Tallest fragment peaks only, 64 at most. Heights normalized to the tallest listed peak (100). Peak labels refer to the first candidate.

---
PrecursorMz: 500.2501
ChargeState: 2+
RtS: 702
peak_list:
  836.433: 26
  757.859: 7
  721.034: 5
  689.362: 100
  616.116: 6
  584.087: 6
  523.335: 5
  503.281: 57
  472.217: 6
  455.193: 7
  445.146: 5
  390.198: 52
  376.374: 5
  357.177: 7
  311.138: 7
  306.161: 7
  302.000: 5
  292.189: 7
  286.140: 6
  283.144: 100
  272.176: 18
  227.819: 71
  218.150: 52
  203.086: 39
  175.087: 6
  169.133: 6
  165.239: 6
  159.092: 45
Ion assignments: [(689.36, "y6"), (283.14, "a2"), (503.28, "y5"), (218.15, "y2"), (390.20, "y4"), (159.09, "imm. W"), (836.43, "y7"), (357.18, "internal-LGDA"), (311.14, "b2"), (286.14, "internal-LGD"), (472.22, "internal-WLGD")]
Candidate sequences:
- YFWLGDAK: 0.99
Modified residues: none
Error: -0.5 ppm
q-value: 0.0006
Residues whose order the peaks leave open: G5-D6, A7-K8

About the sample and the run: Protease: trypsin. For these measurements the instrument was Orbitrap Exploris 240.